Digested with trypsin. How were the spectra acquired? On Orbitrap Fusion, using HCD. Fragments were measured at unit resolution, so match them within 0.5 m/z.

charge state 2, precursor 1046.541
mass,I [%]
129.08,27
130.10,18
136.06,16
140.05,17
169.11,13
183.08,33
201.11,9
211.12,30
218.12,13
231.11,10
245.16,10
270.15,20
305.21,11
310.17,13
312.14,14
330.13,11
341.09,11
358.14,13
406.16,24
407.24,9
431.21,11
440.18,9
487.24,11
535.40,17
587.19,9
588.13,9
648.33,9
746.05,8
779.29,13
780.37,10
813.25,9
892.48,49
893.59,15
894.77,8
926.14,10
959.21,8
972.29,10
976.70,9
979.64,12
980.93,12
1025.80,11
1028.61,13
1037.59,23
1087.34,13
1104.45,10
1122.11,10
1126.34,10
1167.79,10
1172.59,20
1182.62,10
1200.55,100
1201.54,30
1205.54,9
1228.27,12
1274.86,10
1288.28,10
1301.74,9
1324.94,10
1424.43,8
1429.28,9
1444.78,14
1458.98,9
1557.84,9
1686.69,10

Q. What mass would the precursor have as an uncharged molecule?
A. A neutral mass of 2091.067 Da follows from (m/z − 1.00728) × 2.

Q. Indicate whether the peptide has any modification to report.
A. Yes, it has cyclisation to pyroglutamate on the N-terminus.

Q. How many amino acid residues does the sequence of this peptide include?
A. A total of 19 residues.

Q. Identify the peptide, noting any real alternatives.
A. {"[Gln->pyro-Glu]-QAQELARSYGIPFIETSAK": 0.98}

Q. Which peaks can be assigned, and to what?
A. {"129.08": "y1-H2O", "136.06": "imm Y", "183.08": "b2", "201.11": "y2-NH3", "218.12": "y2", "305.21": "y3", "406.16": "y4", "407.24": "y4 isotope", "440.18": "b4", "648.33": "y6", "780.37": "b7", "892.48": "y8", "893.59": "y8 isotope", "1037.59": "prec-H2O^2", "1172.59": "a11", "1182.62": "b11-H2O", "1200.55": "b11", "1201.54": "b11 isotope", "1444.78": "b13", "1557.84": "b14", "1686.69": "b15"}